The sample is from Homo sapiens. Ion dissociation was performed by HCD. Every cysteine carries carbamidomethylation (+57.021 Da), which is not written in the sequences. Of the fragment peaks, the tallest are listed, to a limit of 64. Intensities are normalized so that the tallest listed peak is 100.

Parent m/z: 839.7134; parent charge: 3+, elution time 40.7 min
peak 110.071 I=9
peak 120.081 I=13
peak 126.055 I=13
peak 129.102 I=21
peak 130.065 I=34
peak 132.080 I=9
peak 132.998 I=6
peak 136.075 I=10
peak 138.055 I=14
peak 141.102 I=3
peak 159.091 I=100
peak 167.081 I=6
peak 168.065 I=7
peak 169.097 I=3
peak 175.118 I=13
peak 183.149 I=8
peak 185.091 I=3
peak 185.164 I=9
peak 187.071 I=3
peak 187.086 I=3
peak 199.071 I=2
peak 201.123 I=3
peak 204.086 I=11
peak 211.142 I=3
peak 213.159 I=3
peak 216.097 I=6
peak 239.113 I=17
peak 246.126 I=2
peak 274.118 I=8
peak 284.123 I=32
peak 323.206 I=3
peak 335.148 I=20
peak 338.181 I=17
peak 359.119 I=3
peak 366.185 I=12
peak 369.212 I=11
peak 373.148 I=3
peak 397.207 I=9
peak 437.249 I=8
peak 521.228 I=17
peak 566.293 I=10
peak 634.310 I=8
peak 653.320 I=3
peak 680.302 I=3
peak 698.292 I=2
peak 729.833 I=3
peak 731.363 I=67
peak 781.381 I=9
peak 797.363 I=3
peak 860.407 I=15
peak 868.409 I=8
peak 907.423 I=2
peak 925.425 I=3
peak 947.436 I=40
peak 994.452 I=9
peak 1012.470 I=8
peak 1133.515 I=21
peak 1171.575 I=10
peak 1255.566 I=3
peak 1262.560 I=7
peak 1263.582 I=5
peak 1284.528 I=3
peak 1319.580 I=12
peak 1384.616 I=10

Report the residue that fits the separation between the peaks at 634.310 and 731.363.
The peaks are 97.053 apart, matching proline (P) with residue mass 97.053.

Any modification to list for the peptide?
The answer is no.

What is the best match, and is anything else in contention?
THVVESQSGSWGEWSEPLWCR
Certainty: 99%
Next best: none

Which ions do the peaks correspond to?
- 110.071: H immonium
- 159.091: W immonium
- 175.118: y1
- 183.149: PL-CO internal
- 187.071: GE internal
- 211.142: PL internal
- 216.097: SQ internal
- 239.113: b2
- 274.118: SW internal
- 335.148: y2
- 338.181: b3
- 366.185: y5²⁺
- 373.148: WGE internal
- 437.249: b4
- 521.228: y3
- 566.293: b5
- 634.310: y4
- 653.320: b6
- 731.363: y5
- 781.381: b7
- 860.407: y6
- 868.409: b8
- 907.423: b9-H2O
- 947.436: y7
- 994.452: b10-H2O
- 1012.470: b10
- 1133.515: y8
- 1255.566: b12
- 1262.560: y9
- 1319.580: y10
- 1384.616: b13

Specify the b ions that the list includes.
b2, b3, b4, b5, b6, b7, b8, b10, b12 and b13.

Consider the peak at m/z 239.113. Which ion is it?
For m/z 239.113, the assignment is b2: the first 2 residues (TH), charge 1+.

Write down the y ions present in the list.
y1, y2, y3, y4, y5, y6, y7, y8, y9 and y10.

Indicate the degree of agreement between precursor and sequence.
The theoretical value, m/z 839.7132, yields a relative error of +0.2 ppm.